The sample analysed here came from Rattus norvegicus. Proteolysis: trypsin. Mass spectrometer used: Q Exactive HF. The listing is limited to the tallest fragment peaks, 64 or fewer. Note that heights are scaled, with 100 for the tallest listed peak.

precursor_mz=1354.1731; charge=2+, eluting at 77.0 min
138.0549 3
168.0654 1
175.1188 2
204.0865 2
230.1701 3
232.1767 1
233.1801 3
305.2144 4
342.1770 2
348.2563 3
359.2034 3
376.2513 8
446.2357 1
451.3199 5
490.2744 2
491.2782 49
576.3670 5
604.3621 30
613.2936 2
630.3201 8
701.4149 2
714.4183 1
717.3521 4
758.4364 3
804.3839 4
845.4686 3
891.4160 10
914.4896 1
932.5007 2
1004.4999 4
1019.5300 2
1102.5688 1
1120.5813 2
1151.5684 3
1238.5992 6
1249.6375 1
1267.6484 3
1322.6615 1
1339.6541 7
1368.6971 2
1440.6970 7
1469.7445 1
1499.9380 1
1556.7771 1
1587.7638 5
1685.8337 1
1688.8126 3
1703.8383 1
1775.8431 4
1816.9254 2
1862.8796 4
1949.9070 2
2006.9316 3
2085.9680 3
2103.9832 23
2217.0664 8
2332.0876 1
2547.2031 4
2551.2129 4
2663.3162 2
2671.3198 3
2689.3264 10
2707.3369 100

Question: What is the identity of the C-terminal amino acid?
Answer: R, that is, arginine.

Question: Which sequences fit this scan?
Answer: [+304.2071]-ADLPGSSSTFTTSFISSSPSSPSR
Match confidence: 99%

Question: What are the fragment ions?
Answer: 2707.34: prec, 491.28: b2, 604.36: b3, 2103.98: y21, 891.42: y9, 630.32: y6, 376.25: b1, 2217.07: y22, 1339.65: y13, 1440.70: y14, 1238.60: y12, 576.37: a3, 1587.76: y15, 717.35: y7, 1862.88: y18, 1004.50: y10, 1775.84: y17, 804.38: y8, 305.21: intact tag, 1151.57: y11, 1688.81: y16, 845.47: b6, 348.26: a1, 758.44: b5, 2085.97: y21-H2O, 359.20: y3, 2006.93: y20, 1267.65: b10, 701.41: b4, 932.50: b7, 613.29: y6-NH3, 342.18: y3-NH3, 1949.91: y19, 1368.70: b11, 175.12: y1, 1816.93: b15, 1019.53: b8, 1120.58: b9, 446.24: y4, 1102.57: b9-H2O, 1685.83: b14-H2O, 2332.09: y23, 1249.64: b10-H2O, 1556.78: b13, 1703.84: b14, 914.49: b7-H2O, 1469.74: b12

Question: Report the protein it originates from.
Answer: Sorbin and SH3 domain-containing protein 2 (Sorbs2, O35413), residues 377 to 400.